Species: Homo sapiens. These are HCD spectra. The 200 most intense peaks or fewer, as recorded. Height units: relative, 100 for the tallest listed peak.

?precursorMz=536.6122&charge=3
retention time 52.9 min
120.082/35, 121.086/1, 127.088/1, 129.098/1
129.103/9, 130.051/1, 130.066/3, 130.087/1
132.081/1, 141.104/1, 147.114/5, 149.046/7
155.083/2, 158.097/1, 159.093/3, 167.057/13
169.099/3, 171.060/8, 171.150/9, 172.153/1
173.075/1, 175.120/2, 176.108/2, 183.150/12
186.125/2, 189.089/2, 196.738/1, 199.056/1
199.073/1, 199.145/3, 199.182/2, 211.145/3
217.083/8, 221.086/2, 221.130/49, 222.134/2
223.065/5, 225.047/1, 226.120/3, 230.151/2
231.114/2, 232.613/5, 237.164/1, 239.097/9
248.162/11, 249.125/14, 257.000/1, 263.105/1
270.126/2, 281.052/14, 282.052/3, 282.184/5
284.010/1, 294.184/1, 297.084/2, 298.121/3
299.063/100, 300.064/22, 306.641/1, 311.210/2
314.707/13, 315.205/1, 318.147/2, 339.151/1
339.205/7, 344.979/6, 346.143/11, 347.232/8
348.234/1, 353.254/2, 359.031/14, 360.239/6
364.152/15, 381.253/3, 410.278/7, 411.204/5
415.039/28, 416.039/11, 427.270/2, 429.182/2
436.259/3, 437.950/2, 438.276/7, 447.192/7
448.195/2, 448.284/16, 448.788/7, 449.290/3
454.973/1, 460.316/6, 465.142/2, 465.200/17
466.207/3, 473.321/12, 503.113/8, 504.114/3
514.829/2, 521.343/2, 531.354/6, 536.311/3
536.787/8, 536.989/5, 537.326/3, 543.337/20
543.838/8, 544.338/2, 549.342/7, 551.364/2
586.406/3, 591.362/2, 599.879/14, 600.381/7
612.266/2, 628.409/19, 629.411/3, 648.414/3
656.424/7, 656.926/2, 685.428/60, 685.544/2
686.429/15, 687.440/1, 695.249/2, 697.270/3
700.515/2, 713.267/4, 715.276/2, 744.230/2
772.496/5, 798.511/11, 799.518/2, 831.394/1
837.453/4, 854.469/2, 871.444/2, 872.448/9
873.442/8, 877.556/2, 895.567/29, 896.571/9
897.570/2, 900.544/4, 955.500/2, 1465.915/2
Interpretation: (ac)-FDTFC(cam)PLGPALVTK [high]
Formula: C75H114N16O21S | Error: +5.1 ppm | Share of listed intensity explained: 35% | Cleavages seen: 9 of 13 | Order taken from the database: F1-C5
Assigned peaks:
  147.11 y1
  248.16 y2
  347.23 y3
  460.32 y4
  531.35 y5
  628.41 y6
  314.71 y6^2
  685.43 y7
  798.51 y8
  895.57 y9
  448.28 y9^2
  713.27 b5
  129.10 y1-H2O
  130.09 y1-NH3
  230.15 y2-H2O
  877.56 y9-H2O
  695.25 b5-H2O
  226.12 internal GPA
  282.18 internal PAL
  339.21 internal LGPA
  346.14 internal DTF-H2O
  364.15 internal DTF
  381.25 internal PALV
  436.26 internal PLGPA
  549.34 internal PLGPAL
  120.08 imm. F
  121.09 imm. F isotope
  348.23 y3 isotope
  448.79 y9^2 isotope
  449.29 y9^2 2nd isotope
  629.41 y6 isotope
  686.43 y7 isotope
  799.52 y8 isotope
  896.57 y9 isotope
  897.57 y9 2nd isotope